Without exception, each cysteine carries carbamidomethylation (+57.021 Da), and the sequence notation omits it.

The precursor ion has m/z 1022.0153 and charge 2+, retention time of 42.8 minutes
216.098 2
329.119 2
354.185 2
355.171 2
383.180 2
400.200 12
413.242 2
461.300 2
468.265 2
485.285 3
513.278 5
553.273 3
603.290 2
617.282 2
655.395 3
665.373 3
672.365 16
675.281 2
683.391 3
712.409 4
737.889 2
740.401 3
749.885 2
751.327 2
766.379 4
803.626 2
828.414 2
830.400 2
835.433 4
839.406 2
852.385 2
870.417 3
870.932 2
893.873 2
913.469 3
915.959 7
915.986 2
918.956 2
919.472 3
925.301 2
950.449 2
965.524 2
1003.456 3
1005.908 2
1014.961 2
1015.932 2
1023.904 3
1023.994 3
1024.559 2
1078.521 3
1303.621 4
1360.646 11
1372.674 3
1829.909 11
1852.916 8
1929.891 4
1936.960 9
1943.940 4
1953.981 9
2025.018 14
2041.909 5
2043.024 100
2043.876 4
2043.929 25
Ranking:
#1 VNWLGLGPQENYPDRLTA - 99%
Mods: none | Molecular formula: C92H139N25O28 | Bonds covered: 12 of 17 | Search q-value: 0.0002 | Source protein: Beta-galactosidase (lacZ, Q8X685) | Cleavage: one end was not made by the enzyme | Order not fixed by the main ion series: G5-L6, P8-Q9, E10-N11, P13-R15
Peak labels:
b(3)+: 400.200
a(4)+: 485.285
b(4)+: 513.278
b(5)-NH3+: 553.273
a(6)+: 655.395
b(6)-H2O+: 665.373
y(6)+: 672.365
b(6)+: 683.391
a(7)+: 712.409
b(7)+: 740.401
y(7)+: 835.433
b(15)++: 870.417
b(9)+: 965.524
y(9)+: 1078.521
y(11)+: 1303.621
y(12)+: 1360.646
y(16)+: 1829.909
b(16)+: 1852.916
b(17)-NH3+: 1936.960
y(17)+: 1943.940
b(17)+: 1953.981
prec+: 2043.024

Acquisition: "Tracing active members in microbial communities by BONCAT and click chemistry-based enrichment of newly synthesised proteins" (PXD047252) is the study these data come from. The study covers Saccharomyces cerevisiae and Escherichia coli str. K-12 substr. W3110. Experimental condition: extract: newly synthesised protein eluate (amino acid-blocked streptavidin beads). For digestion, trypsin was used. Data were collected on Bruker Daltonics timsTOF series.